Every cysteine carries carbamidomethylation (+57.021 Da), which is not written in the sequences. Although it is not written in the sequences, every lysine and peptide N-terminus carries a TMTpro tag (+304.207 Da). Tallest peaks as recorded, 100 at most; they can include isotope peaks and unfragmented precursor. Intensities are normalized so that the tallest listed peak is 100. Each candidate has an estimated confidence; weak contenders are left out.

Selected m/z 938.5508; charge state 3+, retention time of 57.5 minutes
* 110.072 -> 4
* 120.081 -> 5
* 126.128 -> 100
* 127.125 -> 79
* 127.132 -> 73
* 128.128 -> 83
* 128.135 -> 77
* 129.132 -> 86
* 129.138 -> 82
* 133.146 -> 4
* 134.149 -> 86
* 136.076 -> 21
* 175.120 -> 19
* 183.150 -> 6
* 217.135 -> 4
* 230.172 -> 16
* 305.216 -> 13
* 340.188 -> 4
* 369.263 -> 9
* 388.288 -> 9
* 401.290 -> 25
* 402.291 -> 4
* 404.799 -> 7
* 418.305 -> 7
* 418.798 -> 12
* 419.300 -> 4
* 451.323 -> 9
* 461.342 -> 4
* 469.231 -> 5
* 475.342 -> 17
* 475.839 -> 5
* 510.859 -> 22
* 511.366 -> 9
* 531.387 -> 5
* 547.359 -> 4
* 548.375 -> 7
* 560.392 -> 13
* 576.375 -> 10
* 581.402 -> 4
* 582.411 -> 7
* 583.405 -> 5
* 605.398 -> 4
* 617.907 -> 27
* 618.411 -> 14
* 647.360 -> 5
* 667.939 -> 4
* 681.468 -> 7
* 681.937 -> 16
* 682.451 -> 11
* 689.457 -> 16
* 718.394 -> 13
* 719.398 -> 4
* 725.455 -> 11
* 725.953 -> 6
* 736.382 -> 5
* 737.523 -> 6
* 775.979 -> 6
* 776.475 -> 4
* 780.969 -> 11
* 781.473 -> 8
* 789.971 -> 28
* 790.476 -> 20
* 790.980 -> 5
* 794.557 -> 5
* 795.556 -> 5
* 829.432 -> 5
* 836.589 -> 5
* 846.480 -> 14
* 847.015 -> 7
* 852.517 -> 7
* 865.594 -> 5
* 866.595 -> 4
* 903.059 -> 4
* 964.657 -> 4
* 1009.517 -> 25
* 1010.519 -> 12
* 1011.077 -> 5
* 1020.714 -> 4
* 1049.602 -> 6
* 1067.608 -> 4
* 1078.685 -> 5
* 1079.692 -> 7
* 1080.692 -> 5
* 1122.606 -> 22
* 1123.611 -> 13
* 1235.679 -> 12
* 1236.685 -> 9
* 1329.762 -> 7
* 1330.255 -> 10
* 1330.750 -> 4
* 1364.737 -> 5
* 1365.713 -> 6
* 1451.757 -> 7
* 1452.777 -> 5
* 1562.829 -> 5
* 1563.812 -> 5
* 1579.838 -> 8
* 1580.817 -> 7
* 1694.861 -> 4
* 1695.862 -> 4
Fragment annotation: 175.120 (y1 +R) | 401.290 (y3 +II) | 647.360 (y5 +MD) | 718.394 (y6 +A) | 1009.517 (y8 +YQ) | 1122.606 (y9 +L) | 1235.679 (y10 +I) | 1364.737 (y11 +E) | 1451.757 (y12 +S) | 1579.838 (y13 +Q) | 1694.861 (y14 +D) | 737.523 (b1 +K) | 369.263 (b1++) | 836.589 (b2 +V) | 418.798 (b2++) | 475.342 (b3++ +I) | 1020.714 (b4 +A) | 510.859 (b4++) | 560.392 (b5++ +V) | 617.907 (b6++ +D) | 681.937 (b7++ +Q) | 725.455 (b8++ +S) | 789.971 (b9++ +E) | 903.059 (b11++ +IL) | 829.432 (y7-NH3) | 780.969 (b9-H2O++) | 136.076 (immonium Y) | 305.216 (whole tag) | 126.128 (reporter) | 127.125 (reporter) | 127.132 (reporter) | 128.128 (reporter) | 128.135 (reporter) | 129.132 (reporter) | 129.138 (reporter) | 133.146 (reporter) | 134.149 (reporter) | 402.291 (y3 M+1) | 419.300 (b2++ M+1) | 618.411 (b6++ M+1) | 719.398 (y6 M+1) | 725.953 (b8++ M+1) | 781.473 (b9-H2O++ M+1) | 790.476 (b9++ M+1) | 790.980 (b9++ M+2) | 1010.519 (y8 M+1) | 1123.611 (y9 M+1) | 1236.685 (y10 M+1) | 1695.862 (y14 M+1)
Peptide: KVIAVDQSEILYQAMDIIR (90%)
Modified residues: only the fixed ones; Backbone bonds with an ion: 15 of 18; From protein: Protein arginine N-methyltransferase 3 (Prmt3, Q922H1); Taxon: Mus musculus; Stretches of unproven order: Y12-Q13, M15-D16

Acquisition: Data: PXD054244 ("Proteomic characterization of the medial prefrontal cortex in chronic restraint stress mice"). The biological material was derived from Mus musculus. Proteins were cut into peptides with trypsin. Run on Orbitrap Fusion Lumos.